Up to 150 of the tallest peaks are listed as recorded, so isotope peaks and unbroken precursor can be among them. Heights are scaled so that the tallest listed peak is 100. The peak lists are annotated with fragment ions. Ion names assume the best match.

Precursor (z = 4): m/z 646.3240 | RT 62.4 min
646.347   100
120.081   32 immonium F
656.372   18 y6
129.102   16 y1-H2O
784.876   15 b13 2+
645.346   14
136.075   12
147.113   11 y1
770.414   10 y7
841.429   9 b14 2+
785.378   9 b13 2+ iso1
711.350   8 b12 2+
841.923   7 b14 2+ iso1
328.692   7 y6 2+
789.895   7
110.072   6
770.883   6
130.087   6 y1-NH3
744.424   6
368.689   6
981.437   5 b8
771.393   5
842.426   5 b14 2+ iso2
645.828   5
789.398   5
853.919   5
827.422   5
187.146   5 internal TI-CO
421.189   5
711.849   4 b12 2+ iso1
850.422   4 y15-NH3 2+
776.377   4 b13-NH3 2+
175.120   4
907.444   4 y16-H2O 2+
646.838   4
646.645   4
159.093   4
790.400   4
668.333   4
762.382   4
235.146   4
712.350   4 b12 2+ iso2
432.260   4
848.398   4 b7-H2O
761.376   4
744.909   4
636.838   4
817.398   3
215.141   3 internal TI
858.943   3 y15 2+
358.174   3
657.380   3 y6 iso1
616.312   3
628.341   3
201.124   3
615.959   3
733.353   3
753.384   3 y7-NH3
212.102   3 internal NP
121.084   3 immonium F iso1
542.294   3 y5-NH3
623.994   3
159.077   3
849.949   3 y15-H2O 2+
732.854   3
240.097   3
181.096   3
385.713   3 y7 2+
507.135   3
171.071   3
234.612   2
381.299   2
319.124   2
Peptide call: KNTIM[Oxidation]FDDIGRNFLMNPQNGLK
Assignment confidence: strong, 90%
Modified residues: oxidation on M5; Molecular formula: C112H180N32O34S2; Precursor mass error: -4.3 ppm; Explained intensity: 43%; Bonds covered: 8 of 21; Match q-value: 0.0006; Precursor neutral mass: 2581.267 Da; Stretches of unproven order: K1-D7, I9-N12, P17-L21

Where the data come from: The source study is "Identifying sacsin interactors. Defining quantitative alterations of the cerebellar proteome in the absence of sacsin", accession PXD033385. The study covers Homo sapiens and Mus musculus. Sample conditions: strain: C57BL/6; material: cerebellum; genotype: Sacs knockout; extract: whole tissue lysate (8 M urea); method: Orbitrap Exploris 480. The enzyme used for digestion was trypsin. Note that fragmentation was by HCD.